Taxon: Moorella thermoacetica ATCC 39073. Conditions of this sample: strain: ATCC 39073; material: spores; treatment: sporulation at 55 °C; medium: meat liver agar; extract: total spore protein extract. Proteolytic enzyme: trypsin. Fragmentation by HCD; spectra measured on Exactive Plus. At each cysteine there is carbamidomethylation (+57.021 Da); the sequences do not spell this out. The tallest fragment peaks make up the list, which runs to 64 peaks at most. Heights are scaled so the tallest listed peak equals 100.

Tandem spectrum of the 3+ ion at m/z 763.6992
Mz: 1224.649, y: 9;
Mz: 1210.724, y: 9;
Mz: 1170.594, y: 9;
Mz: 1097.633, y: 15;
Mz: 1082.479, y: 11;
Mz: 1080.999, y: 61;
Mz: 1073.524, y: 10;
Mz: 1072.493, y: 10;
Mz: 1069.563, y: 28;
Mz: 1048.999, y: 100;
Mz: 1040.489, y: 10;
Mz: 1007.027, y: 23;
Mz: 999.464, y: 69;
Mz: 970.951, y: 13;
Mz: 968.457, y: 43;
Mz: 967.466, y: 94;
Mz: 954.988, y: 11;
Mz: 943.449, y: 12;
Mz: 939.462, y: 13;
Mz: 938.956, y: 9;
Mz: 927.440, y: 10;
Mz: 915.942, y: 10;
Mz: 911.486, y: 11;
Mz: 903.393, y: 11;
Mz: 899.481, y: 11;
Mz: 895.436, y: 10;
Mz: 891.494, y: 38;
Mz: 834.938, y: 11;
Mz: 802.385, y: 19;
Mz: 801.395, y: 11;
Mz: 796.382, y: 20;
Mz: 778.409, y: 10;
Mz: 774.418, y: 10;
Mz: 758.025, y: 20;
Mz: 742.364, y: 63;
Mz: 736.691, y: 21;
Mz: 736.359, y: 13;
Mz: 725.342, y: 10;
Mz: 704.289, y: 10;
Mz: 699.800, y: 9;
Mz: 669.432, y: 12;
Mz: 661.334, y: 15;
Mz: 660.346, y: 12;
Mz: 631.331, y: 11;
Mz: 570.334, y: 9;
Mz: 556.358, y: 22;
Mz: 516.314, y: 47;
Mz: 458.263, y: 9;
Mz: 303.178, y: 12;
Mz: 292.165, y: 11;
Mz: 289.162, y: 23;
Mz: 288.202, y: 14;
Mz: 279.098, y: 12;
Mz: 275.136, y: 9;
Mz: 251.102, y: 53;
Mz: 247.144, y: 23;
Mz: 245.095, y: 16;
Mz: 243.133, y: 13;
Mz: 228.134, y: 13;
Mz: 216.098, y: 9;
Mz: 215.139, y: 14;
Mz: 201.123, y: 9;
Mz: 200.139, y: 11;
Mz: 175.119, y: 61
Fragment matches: 175.119 -> y1 | 275.136 -> b2-NH3 | 292.165 -> b2 | 516.314 -> y4 | 699.800 -> b12^2+ | 736.359 -> b7 | 742.364 -> p-CH4SO^3+ | 758.025 -> p-NH3^3+ | 778.409 -> y6 | 891.494 -> y7 | 895.436 -> y15-CH4SO^2+ | 927.440 -> y15^2+ | 938.956 -> y16-CH4SO^2+ | 939.462 -> y16-CH4SO^2+ M+1 | 967.466 -> y17-CH4SO^2+ | 970.951 -> y16^2+ | 999.464 -> y17^2+ | 1048.999 -> y18-CH4SO^2+ | 1080.999 -> y18^2+
Candidate peptides:
- KYGSSVNM[Oxidation]RDEDLFDVIER | firm
PTMs: oxidation on M8
Chemical formula: C97H153N27O35S
Monoisotopic mass: 2288.0743 Da
Backbone bonds with an ion: 9 of 18
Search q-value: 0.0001
Precursor neutral mass: 2288.076 Da